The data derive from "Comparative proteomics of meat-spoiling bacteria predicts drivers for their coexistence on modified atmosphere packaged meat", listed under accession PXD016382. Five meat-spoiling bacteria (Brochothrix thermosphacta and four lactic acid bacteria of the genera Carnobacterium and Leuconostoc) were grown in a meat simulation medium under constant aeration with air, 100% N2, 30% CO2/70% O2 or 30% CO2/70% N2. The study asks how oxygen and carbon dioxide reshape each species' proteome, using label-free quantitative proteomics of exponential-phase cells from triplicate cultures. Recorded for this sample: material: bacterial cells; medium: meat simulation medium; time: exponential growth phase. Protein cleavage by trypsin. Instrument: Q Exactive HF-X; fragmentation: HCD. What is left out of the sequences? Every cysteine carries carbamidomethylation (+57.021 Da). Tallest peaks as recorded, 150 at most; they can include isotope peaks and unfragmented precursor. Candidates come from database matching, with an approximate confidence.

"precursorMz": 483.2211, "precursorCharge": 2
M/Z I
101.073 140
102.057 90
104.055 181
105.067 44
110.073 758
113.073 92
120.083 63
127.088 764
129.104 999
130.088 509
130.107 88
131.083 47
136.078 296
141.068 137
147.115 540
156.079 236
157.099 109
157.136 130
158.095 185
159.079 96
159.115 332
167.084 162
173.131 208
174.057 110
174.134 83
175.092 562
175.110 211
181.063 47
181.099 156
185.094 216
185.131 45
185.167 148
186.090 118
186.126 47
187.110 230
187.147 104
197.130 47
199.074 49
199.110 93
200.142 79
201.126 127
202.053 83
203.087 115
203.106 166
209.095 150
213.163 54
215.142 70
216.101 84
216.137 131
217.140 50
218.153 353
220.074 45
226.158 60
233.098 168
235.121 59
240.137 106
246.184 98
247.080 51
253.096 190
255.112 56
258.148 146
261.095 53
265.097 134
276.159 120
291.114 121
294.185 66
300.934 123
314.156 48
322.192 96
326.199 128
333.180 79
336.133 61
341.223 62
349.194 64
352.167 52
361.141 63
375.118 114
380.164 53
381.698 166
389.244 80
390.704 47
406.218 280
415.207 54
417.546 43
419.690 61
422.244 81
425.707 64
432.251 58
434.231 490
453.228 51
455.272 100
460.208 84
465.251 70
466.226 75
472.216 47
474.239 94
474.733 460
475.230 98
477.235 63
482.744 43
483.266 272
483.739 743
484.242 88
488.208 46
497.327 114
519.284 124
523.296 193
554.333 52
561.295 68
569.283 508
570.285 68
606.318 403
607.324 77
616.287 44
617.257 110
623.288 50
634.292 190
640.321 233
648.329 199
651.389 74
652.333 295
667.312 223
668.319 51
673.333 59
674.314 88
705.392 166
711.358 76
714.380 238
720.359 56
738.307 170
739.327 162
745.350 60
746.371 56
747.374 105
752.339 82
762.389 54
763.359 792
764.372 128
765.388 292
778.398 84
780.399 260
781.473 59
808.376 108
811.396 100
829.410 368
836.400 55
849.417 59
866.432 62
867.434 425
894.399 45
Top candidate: AMDSGDIEK (firm)
Modified residues: none
Molecular formula: C38H64N10O17S
Calculated monoisotopic mass: 964.4172 Da
Precursor error: +10.8 ppm
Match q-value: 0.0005
Protein's organism: Carnobacterium maltaromaticum
Ion assignments:
imm E	102.057
imm M	104.055
y1-H2O+	129.104
y1-NH3+	130.088
y1-H2O+ iso1	130.107
y1+	147.115
a2+	175.092
b2+	203.087
y2-H2O+	258.148
y2+	276.159
y3+	389.244
y5+	561.295
y6+	648.329
y7-H2O+	745.350
y7+	763.359
y8+	894.399
Likely also present: VSQETGFAK [z=2] - b2+ 187.110, y2+ 218.153, y4+ 422.244, y5+ 523.296, y7+ 780.399, y8+ 867.434